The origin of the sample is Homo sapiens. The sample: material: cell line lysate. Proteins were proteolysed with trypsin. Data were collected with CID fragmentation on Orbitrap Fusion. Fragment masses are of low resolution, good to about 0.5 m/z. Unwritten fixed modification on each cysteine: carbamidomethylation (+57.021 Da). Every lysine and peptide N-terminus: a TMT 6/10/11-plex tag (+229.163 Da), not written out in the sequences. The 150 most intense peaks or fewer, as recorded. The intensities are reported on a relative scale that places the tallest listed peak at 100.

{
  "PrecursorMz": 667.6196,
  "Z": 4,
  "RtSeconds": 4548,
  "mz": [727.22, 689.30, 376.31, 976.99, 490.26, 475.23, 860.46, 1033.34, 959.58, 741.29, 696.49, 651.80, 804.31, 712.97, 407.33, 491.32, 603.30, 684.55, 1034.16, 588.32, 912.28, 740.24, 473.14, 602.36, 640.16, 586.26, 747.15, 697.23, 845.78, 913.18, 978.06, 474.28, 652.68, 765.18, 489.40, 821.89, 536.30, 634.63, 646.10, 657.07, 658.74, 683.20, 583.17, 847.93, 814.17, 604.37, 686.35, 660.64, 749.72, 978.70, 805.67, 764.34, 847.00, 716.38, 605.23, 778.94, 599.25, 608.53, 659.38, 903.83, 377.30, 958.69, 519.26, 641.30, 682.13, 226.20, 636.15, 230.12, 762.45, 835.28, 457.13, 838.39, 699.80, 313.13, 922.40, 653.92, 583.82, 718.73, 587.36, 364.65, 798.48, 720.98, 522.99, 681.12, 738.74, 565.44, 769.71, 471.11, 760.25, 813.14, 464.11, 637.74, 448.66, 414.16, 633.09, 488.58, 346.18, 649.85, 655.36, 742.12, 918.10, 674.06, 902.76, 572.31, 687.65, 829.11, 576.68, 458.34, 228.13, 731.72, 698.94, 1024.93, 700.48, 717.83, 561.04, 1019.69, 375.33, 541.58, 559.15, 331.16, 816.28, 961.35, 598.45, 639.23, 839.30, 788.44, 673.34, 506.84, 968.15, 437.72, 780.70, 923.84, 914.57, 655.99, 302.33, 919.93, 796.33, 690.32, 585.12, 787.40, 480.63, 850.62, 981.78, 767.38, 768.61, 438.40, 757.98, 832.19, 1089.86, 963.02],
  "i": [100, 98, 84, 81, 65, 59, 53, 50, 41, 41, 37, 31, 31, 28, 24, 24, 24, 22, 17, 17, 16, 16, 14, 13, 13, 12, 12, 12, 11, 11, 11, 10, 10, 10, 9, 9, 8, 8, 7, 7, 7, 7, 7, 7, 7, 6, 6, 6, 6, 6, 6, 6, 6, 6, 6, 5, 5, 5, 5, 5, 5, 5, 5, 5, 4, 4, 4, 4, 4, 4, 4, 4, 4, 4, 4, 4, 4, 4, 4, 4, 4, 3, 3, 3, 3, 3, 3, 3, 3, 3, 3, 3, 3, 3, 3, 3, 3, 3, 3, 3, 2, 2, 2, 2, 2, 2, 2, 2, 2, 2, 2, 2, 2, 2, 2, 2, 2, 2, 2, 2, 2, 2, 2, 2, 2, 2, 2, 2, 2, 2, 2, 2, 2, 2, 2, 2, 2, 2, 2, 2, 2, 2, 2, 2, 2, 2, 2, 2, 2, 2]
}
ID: NFHVFYQLLSGASEELLNK - 99%
Mods: only the fixed ones
Calculated mass: 2666.4474 Da
Precursor error: +0.7 ppm
Cleavages seen: 10 of 18
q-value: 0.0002
Protein: Unconventional myosin-Ib (MYO1B, O43795)
Labelled peaks: 376.31: y1, 377.30: y1 isotope, 473.14: b2-H2O or y2-NH3, 490.26: y2, 586.26: y3-NH3 or y9-H2O 2+, 603.30: y3, 604.37: y3 isotope, 640.16: b8 2+, 696.49: b9 2+, 716.38: y4, 727.22: b4, 740.24: b10 2+, 804.31: b12 2+, 912.28: b14 2+, 976.99: b15 2+, 1033.34: b16 2+